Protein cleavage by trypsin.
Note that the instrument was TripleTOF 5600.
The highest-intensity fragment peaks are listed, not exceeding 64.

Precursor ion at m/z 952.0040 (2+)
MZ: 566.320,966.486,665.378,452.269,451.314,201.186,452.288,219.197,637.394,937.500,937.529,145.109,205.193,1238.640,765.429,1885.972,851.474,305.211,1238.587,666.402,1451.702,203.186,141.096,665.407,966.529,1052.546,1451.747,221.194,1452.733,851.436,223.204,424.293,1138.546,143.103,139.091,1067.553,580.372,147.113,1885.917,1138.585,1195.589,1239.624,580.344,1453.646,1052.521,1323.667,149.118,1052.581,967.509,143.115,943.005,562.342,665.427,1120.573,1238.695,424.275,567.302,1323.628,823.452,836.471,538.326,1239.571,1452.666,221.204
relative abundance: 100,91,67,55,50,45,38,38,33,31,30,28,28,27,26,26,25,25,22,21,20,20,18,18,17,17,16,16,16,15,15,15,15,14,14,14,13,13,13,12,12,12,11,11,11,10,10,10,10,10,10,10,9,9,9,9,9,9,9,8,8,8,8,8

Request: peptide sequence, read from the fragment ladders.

Neutral mass 1901.993 Da (precursor m/z 952.0040, 2+).

From a start of water plus a proton (19.018), the y ions read from the C-terminal end:
y1 451.314: +432.296 = K(+304.21)
y2 580.372: +129.058 = E
y 836.471: +256.099 = a gap consistent with Q + Q
y 937.529: +101.058 = T
y 1052.546: +115.017 = D
y 1238.640: +186.094 = W
y 1451.747: +213.107 = a gap that fits G + R, or N + V (order open)
What is left from the last y ion to MH+: 451.25 = F with the terminal +304.21

b series, read from the N-terminus, beginning at a proton (1.007):
b1 452.288: +451.281 = F with the terminal +304.21
b2 566.320: +114.032 = N
b4 851.474: +285.154 = a gap that fits E + R, or V + W (order open)
b5 966.486: +115.012 = D
b6 1067.553: +101.067 = T
b7 1138.585: +71.032 = A
b8 1195.589: +57.004 = G
b9 1323.667: +128.078 = Q
Step from the last b ion to MH+ less water: 561.32 = a gap that fits E + K(+304.21) (order open)

Between the cleavages of b 566.320 and y 1238.640, by the precursor mass: 99.05 = V

Match = (itraq8)-FNVWDTAGQEK(itraq8), mass (calc.) = 1902.010 Da.

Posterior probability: 99%
Assigned peaks: 305.211: whole tag | 424.293: a(1) | 451.314: y(1) | 452.288: b(1) | 538.326: a(2) | 562.342: y(2)-H2O | 566.320: b(2) | 580.372: y(2) | 637.394: a(3) | 765.429: y(4) | 836.471: y(5) | 851.474: b(4) | 937.529: y(6) | 943.005: parent-H2O++ | 966.486: b(5) | 1052.546: y(7) | 1067.553: b(6) | 1120.573: b(7)-H2O | 1138.585: b(7) | 1195.589: b(8) | 1238.640: y(8) | 1323.667: b(9) | 1451.747: y(10) | 1452.733: b(10)